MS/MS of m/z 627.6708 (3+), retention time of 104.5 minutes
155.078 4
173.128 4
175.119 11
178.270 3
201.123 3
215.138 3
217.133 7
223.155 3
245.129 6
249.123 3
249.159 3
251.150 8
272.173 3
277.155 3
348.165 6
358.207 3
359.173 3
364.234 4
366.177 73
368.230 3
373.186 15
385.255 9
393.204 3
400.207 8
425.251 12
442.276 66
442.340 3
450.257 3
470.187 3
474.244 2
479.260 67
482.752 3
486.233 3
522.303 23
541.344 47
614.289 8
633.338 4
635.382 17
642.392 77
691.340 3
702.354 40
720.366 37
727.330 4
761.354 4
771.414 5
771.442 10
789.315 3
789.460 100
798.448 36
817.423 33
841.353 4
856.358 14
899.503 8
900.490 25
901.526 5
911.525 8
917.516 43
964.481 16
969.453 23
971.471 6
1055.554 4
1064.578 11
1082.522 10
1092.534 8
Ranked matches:
- DIHIPGSPFQFTVGPLR [99%]
Precursor mass error: -2.1 ppm
Intensity explained: 79%
Protein: Filamin (g.36524, A0A1B6GCS1)
Location: 300-316
Observed mass: 1879.991 Da
Interpreted peaks:
175.119	y1
385.255	y3
442.276	y4
541.344	y5
642.392	y6
789.460	y7
917.516	y8
1064.578	y9
366.177	b3
479.260	b4
633.338	b6
720.366	b7
817.423	b8
964.481	b9
482.752	b9++
1092.534	b10
368.230	y3-NH3
425.251	y4-NH3
771.442	y7-H2O
899.503	y8-H2O
900.490	y8-NH3
450.257	y8-H2O++
348.165	b3-H2O
702.354	b7-H2O
400.207	b8-H2O++
201.123	a2
217.133	PF-CO internal
223.155	IH-CO internal
245.129	PF internal
249.123	FT internal
251.150	IH internal
364.234	IHI internal
373.186	PFQ internal
486.233	PGSPF internal
614.289	PGSPFQ internal

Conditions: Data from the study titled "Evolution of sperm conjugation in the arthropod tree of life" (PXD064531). Experimental condition: organism: Lepyronia quadrangularis; material: spermatostyles (pooled from several males); extract: SDS-PAGE gel slice, in-gel tryptic digest; fraction: gel slice 2. The proteins were cleaved with trypsin. Analysis was carried out on Orbitrap Fusion Lumos.